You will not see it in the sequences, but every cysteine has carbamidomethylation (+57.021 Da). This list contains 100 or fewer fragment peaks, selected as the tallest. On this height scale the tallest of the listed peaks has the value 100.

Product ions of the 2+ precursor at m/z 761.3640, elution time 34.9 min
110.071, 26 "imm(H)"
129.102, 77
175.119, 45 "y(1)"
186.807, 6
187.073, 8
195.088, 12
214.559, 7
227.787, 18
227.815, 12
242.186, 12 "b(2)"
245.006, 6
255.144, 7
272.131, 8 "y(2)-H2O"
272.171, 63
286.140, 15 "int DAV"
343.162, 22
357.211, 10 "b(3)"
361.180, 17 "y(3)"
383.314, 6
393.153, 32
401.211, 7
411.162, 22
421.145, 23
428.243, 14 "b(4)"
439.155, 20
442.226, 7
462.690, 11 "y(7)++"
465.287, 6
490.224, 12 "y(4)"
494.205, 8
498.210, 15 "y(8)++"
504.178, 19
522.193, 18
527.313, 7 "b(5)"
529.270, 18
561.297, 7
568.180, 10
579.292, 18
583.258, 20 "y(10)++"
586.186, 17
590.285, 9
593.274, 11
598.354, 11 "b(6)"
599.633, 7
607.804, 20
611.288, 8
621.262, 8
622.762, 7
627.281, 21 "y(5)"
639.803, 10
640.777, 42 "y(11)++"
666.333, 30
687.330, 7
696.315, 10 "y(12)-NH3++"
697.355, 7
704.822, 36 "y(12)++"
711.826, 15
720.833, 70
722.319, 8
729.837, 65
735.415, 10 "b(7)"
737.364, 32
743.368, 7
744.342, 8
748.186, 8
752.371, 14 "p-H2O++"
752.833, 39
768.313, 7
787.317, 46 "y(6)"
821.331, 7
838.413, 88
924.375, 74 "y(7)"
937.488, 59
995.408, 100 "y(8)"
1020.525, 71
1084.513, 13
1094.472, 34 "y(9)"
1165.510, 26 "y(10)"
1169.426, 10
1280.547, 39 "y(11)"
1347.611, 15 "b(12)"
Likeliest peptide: LKDAVAHCHEADR
Confidence: high
Other possibilities: n/a
Formula: C62H100N22O21S; Calculated mass: 1520.7154 Da; Error: -1.3 ppm; Share of listed intensity explained: 38%; Backbone bonds with an ion: 11 of 12; Protein: E3 SUMO-protein ligase RanBP2 (Ranbp2, Q9ERU9); Location: 181-193; Order not shown by the fragments: A11-D12

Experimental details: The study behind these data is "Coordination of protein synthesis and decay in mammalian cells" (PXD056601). Species sampled: Mus musculus. The digesting enzyme was trypsin. Spectra were acquired by HCD fragmentation; the instrument was Orbitrap Exploris 480.